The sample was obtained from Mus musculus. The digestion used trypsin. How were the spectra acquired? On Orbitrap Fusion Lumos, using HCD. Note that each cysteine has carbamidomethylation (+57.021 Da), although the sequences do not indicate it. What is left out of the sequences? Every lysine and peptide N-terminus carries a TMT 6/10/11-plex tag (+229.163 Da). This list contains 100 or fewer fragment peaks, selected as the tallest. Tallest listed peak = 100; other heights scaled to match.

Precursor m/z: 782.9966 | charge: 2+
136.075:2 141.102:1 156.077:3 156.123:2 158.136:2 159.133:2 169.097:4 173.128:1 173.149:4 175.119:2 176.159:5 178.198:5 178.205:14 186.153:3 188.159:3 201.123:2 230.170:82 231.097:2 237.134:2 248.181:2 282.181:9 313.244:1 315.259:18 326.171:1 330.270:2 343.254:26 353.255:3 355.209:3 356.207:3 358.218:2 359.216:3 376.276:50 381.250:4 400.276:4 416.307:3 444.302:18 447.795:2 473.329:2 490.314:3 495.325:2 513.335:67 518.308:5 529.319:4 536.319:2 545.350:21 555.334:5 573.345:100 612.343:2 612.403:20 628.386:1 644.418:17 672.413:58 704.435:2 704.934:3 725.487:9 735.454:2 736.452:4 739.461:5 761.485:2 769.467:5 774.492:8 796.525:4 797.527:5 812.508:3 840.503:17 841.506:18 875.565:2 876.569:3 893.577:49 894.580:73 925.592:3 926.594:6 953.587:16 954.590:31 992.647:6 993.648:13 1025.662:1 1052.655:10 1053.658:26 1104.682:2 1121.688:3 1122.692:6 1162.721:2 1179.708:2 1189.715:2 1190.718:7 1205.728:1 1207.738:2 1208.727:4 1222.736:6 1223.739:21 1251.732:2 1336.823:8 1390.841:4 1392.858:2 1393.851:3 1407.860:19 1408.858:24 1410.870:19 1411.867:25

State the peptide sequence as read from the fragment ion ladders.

For the precursor at m/z 782.9966 in charge state 2+, the neutral mass is 1563.979 Da.

Reading from the C-terminal end, the y series starts at water plus a proton (19.018):
y1 376.276: +357.258 = K(+229.16)
y2 513.335: +137.059 = H
y3 612.403: +99.068 = V
y4 725.487: +113.084 = L/I
y5 796.525: +71.038 = A
y6 893.577: +97.052 = P
y7 992.647: +99.070 = V
y8 1121.688: +129.041 = E
y9 1222.736: +101.048 = T
Last y ion to MH+: 342.25 = L/I with the terminal +229.16

b ions in order from the N-terminus, measured from a proton (1.007):
b1 343.254: +342.247 = L/I with the terminal +229.16
b2 444.302: +101.048 = T
b3 573.345: +129.043 = E
b4 672.413: +99.068 = V
b5 769.467: +97.054 = P
b6 840.503: +71.036 = A
b7 953.587: +113.084 = L/I
b8 1052.655: +99.068 = V
b9 1189.715: +137.060 = H
Spacing between the final b ion and MH+ minus water: 357.26 = K(+229.16)

Assigned peptide LTEVPALVHK, theoretical mass 1563.975 Da. These steps cannot tell L from I.

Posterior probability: 99%
Labelled peaks:
m/z 141.102: internal PA-CO
m/z 169.097: internal PA
m/z 230.170: cleaved tag
m/z 231.097: internal TE
m/z 237.134: internal VH
m/z 282.181: internal PAL
m/z 315.259: a1
m/z 326.171: internal EVP
m/z 343.254: b1
m/z 376.276: y1
m/z 381.250: internal VPAL
m/z 416.307: a2
m/z 444.302: b2
m/z 495.325: y2-H2O
m/z 513.335: y2
m/z 518.308: internal PALVH
m/z 545.350: a3
m/z 555.334: b3-H2O
m/z 573.345: b3
m/z 612.403: y3
m/z 644.418: a4
m/z 672.413: b4
m/z 725.487: y4
m/z 769.467: b5
m/z 796.525: y5
m/z 812.508: a6
m/z 840.503: b6
m/z 841.506: b6 M+1
m/z 893.577: y6
m/z 925.592: a7
m/z 953.587: b7
m/z 992.647: y7
m/z 1052.655: b8
m/z 1121.688: y8
m/z 1189.715: b9
m/z 1222.736: y9